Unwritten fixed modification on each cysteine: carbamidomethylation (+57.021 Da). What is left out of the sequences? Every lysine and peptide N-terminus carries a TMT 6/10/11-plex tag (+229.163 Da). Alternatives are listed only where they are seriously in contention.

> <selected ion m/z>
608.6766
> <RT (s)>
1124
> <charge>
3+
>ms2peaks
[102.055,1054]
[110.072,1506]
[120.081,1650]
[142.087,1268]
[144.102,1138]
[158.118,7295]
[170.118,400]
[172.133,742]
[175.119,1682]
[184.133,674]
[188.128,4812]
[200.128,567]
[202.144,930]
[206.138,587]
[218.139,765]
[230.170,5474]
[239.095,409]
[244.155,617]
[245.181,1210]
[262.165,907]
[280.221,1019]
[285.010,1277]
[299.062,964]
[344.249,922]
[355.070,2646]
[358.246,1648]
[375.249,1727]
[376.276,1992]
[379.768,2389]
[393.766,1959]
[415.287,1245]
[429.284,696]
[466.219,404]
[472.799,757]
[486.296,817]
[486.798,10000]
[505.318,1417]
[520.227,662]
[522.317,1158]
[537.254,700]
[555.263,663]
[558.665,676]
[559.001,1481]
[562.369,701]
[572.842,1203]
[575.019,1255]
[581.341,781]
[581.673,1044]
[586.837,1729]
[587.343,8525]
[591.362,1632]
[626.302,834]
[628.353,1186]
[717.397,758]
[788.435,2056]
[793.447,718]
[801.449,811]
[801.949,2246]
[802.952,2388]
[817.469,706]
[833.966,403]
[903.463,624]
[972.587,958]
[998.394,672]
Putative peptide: KQAADAEM[Oxidation]EK - 0.99
Calculated mass: 1823.0067 Da
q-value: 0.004
Taxon: Mus musculus
Fragment ions: 376.276 -> y1 +K; 505.318 -> y2 +E; 358.246 -> b2 2+ +KQ; 393.766 -> b3 2+ +A; 429.284 -> b4 2+ +A; 972.587 -> b5 +D; 486.798 -> b5 2+; 522.317 -> b6 2+ +A; 586.837 -> b7 2+ +E; 244.155 -> y2-H2O 2+; 717.397 -> y4-CH4SO; 788.435 -> y5-CH4SO; 903.463 -> y6-CH4SO; 587.343 -> prec-CH4SO 3+; 102.055 -> imm E; 230.170 -> cleaved tag

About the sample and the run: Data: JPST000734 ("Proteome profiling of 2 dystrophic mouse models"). The sample comes from Mus musculus. Experimental condition: strain: C57BL/6 background; material: tibialis anterior muscle; health: mixed: healthy and Duchenne muscular dystrophy models; multiplexed genotypes: wild type, mdx, mdx52 (3 mice each); fraction: IEF fraction 72. The protease used was trypsin. Acquisition: HCD on Q Exactive.